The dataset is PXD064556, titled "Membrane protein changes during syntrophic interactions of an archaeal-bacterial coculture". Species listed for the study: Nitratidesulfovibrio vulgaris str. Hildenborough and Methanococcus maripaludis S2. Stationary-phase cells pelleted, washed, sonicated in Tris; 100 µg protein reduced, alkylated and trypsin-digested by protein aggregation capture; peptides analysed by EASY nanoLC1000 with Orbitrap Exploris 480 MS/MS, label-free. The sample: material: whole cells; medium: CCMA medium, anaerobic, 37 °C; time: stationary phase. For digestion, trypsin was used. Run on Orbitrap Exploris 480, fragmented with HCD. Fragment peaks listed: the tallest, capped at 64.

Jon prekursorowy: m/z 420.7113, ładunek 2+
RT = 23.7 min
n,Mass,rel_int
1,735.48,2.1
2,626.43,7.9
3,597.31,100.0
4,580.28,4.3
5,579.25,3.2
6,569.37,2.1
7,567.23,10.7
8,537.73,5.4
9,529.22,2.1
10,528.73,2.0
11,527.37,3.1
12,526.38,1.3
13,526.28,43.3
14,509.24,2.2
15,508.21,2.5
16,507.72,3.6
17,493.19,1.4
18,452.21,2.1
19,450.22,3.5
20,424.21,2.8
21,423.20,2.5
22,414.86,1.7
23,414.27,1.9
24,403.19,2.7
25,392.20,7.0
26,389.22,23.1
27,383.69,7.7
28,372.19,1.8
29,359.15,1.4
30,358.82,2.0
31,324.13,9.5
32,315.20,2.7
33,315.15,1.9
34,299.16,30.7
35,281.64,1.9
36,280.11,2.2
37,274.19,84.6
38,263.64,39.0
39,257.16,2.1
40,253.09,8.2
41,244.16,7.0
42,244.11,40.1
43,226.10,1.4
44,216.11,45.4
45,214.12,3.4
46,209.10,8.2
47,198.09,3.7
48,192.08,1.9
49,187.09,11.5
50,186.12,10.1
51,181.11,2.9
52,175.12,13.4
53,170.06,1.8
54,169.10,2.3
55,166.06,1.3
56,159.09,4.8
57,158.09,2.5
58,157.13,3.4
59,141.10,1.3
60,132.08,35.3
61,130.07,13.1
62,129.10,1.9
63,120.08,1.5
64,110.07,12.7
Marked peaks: 175.12 -> y1 +R, 274.19 -> y2 +V, 389.22 -> y3 +D, 526.28 -> y4 +H, 263.64 -> y4++, 597.31 -> y5 +A, 299.16 -> y5++, 392.20 -> y6++ +W, 244.11 -> b2 +GW, 315.15 -> b3 +A, 452.21 -> b4 +H, 567.23 -> b5 +D, 158.09 -> y1-NH3, 257.16 -> y2-NH3, 372.19 -> y3-NH3, 509.24 -> y4-NH3, 580.28 -> y5-NH3, 383.69 -> y6-NH3++, 226.10 -> b2-H2O, 216.11 -> a2, 181.11 -> internal-AH-CO, 209.10 -> internal-AH, 253.09 -> internal-HD, 324.13 -> internal-AHD, 423.20 -> internal-AHDV, 110.07 -> imm. H, 159.09 -> imm. W
Suggested sequence: GWAHDVR
Reliability: firm
Mods: none
Chemical formula: C37H53N13O10
Calculated mass: 839.4038 Da
Error: +5.0 ppm
Explained intensity: 76%
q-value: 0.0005
Protein: Flavodoxin (DVU_2680, P00323)
Measured neutral mass: 839.408 Da
Cleavage: one end was not made by the enzyme
Residues the ladder does not order: none